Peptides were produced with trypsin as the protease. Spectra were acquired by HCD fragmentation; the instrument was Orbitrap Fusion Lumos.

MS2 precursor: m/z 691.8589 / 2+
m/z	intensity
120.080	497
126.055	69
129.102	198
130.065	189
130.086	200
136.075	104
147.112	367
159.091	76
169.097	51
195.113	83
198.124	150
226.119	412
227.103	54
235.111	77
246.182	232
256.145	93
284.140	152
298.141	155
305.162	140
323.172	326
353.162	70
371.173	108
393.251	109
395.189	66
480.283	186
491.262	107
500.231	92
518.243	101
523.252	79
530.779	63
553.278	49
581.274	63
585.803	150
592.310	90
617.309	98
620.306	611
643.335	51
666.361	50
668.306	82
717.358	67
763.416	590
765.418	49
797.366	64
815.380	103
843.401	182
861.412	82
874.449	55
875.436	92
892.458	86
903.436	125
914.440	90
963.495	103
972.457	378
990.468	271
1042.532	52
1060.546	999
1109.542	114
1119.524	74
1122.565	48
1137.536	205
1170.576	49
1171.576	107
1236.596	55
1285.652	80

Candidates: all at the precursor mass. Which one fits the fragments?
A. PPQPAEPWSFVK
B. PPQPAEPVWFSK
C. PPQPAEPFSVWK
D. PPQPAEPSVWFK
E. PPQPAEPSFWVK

Answer: A

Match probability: 99%
Fragment annotation:
m/z 120.080: F immonium
m/z 129.102: y1-H2O
m/z 130.086: y1-NH3
m/z 147.112: y1
m/z 159.091: W immonium
m/z 169.097: internal PA
m/z 195.113: b2
m/z 198.124: internal PQ-CO
m/z 226.119: internal PQ
m/z 227.103: internal EP
m/z 246.182: y2
m/z 256.145: internal PW-CO
m/z 284.140: internal PW
m/z 298.141: internal PAE
m/z 305.162: b3-H2O
m/z 323.172: b3
m/z 353.162: internal PWS-H2O
m/z 371.173: internal PWS
m/z 393.251: y3
m/z 480.283: y4
m/z 491.262: b5
m/z 518.243: internal PWSF
m/z 523.252: internal PQPAE
m/z 530.779: y9 2+
m/z 581.274: internal PAEPW
m/z 585.803: y10-H2O 2+
m/z 592.310: a6
m/z 617.309: internal PWSFV
m/z 620.306: b6
m/z 643.335: y11 2+
m/z 666.361: y5
m/z 668.306: internal PAEPWS
m/z 717.358: b7
m/z 763.416: y6
m/z 874.449: y7-H2O
m/z 875.436: y7-NH3
m/z 892.458: y7
m/z 903.436: b8
m/z 963.495: y8
m/z 972.457: b9-H2O
m/z 990.468: b9
m/z 1042.532: y9-H2O
m/z 1060.546: y9
m/z 1109.542: a10
m/z 1119.524: b10-H2O
m/z 1137.536: b10
m/z 1171.576: y10-NH3
m/z 1236.596: b11
m/z 1285.652: y11